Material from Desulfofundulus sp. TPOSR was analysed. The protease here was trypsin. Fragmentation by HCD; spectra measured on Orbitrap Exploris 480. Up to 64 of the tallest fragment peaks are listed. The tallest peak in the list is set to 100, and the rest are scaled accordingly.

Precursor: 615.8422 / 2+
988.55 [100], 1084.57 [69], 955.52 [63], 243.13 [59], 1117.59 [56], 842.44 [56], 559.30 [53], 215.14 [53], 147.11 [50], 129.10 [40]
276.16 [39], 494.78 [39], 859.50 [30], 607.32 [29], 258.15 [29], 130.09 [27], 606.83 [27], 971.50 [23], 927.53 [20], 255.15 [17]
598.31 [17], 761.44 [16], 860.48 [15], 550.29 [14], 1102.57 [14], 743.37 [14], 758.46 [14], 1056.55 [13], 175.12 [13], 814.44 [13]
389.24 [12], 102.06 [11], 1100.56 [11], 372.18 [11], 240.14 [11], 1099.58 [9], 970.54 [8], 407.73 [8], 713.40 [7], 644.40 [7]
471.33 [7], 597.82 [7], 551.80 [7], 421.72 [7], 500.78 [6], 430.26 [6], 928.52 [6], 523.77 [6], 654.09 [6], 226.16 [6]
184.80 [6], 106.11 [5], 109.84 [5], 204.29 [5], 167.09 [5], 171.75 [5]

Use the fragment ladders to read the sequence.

With a charge of 2+, the precursor at m/z 615.8422 amounts to 1229.670 Da as a neutral molecule.

Start at 19.018 (water plus a proton) and follow the y series from the C-terminus:
y1 147.11: +128.09 = K
y2 276.16: +129.05 = E
y3 389.24: +113.08 = L/I
y5 644.40: +255.16 = perhaps R + V (order unknown)
y6 758.46: +114.06 = N
y7 859.50: +101.04 = T
y8 988.55: +129.05 = E
y9 1117.59: +129.04 = E
Subtracting the last y ion from MH+: 113.09 = L/I

b ions in order from the N-terminus, measured from a proton (1.007):
b2 243.13: +242.12 = perhaps E + L/I, or K + N (order unknown)
b3 372.18: +129.05 = E
b(n) 743.37: +371.19 = a stretch that the mass alone does not identify
b(n) 842.44: +99.07 = V
b(n) 955.52: +113.08 = L/I
b(n) 1084.57: +129.05 = E
Last b -> MH+ - H2O (whole peptide): 128.10 = K

Given the precursor mass, the b ion at 743.37 and the y ion at 644.40 break bonds that are 156.09 apart: R

Result: IEETNRVIEK, 1229.662 Da (calculated). These steps cannot tell L from I.

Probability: 99%
Peak assignments: 102.06 is imm. E, 129.10 is y1-H2O, 130.09 is y1-NH3, 147.11 is y1, 215.14 is a2, 243.13 is b2, 258.15 is y2-H2O, 276.16 is y2, 372.18 is b3, 389.24 is y3, 421.72 is b7^2, 430.26 is y7^2, 494.78 is y8^2, 550.29 is y9-H2O^2, 559.30 is y9^2, 606.83 is precursor-H2O^2, 607.32 is precursor-NH3^2, 644.40 is y5, 743.37 is b6, 758.46 is y6, 814.44 is a7, 842.44 is b7, 859.50 is y7, 927.53 is a8, 955.52 is b8, 970.54 is y8-H2O, 971.50 is y8-NH3, 988.55 is y8, 1084.57 is b9, 1099.58 is y9-H2O, 1100.56 is y9-NH3, 1117.59 is y9